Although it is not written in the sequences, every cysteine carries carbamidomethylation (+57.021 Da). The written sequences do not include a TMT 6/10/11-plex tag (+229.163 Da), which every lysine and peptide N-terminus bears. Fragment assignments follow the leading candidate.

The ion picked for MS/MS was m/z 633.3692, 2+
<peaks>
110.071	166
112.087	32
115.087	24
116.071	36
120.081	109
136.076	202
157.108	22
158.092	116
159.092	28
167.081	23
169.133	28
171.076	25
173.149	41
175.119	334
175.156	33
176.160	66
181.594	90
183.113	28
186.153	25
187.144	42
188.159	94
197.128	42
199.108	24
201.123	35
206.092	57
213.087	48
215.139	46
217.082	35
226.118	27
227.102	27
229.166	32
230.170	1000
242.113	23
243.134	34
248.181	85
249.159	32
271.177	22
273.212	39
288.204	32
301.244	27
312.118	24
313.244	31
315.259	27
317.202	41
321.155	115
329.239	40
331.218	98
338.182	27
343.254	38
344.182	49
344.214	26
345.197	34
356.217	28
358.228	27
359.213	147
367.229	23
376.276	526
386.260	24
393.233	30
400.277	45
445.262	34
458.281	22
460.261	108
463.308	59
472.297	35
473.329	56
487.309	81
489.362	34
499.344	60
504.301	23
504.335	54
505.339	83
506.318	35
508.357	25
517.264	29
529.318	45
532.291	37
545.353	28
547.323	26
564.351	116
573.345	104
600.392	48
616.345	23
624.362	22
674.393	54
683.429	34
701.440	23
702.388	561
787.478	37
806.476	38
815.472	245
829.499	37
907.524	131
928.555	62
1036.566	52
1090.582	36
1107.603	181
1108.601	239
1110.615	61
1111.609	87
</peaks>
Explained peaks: 175.119: y1 +R | 338.182: y2 +Y | 564.351: y4 +LL | 806.476: y6 +LE | 907.524: y7 +T | 359.213: b1 +E | 460.261: b2 +T | 573.345: b3 +L | 702.388: b4 +E | 815.472: b5 +L | 928.555: b6 +L | 157.108: y1-H2O | 158.092: y1-NH3 | 321.155: y2-NH3 | 547.323: y4-NH3 | 445.262: y7-H2O(2+) | 331.218: a1 | 545.353: a3 | 674.393: a4 | 787.478: a5 | 624.362: precursor-H2O(2+) | 344.182: internal TLE | 356.217: internal LEL | 112.087: imm(R-NH3) | 136.076: imm(Y) | 230.170: whole tag
Possible sequences:
1) ETLELLYR 99%
Modifications: only the fixed ones; Monoisotopic mass: 1264.7230 Da; Bonds covered: 7 of 7; Observed mass: 1264.724 Da

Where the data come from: The sample was obtained from Sus scrofa domesticus. Recorded for this sample: material: lung tissue; tmt mix: control and hydrogen sulfide inhalation lung samples; fraction: fraction 4. The proteins had been digested by trypsin. Acquisition: HCD on Orbitrap Fusion Lumos.